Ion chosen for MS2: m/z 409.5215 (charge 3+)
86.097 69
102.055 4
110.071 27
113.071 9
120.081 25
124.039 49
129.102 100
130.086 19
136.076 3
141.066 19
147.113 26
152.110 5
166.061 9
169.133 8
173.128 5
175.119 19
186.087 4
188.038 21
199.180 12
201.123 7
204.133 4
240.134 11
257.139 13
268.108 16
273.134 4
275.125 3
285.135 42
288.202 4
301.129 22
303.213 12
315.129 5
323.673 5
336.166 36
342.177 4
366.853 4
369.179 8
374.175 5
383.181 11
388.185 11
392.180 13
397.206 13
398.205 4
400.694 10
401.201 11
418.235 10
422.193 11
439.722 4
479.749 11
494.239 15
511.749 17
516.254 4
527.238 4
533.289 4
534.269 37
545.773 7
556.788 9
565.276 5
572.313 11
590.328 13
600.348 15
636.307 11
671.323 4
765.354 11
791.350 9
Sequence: GM(+15.99)GSIEAM(+15.99)DRK
Conf.: 99%
Modifications: oxidation on M2 and oxidation on M8; Molecular formula: C47H83N15O19S2; Mass error: -0.4 ppm; Protein match: Inosine-5'-monophosphate dehydrogenase (A0A7M7T9R4); Position in protein: 419-429
Fragment ions:
86.097 → imm(L/I)
102.055 → imm(E)
129.102 → y1-H2O
130.086 → y1-NH3
141.066 → b2-CH4SO
147.113 → y1
152.110 → y2^2
303.213 → y2
374.175 → y6-H2O^2
383.181 → y6^2
388.185 → precursor-CH4SO^3
398.205 → b5-CH4SO
401.201 → internal SIEA
418.235 → y3
439.722 → y7^2
479.749 → y9-CH4SO^2
511.749 → y9^2
565.276 → y4
572.313 → y5-CH4SO
636.307 → y5
765.354 → y6

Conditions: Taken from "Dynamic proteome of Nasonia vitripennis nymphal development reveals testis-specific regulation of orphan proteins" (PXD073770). organism=Nasonia vitripennis. The peptides result from digestion with trypsin. Source instrument: Q Exactive HF.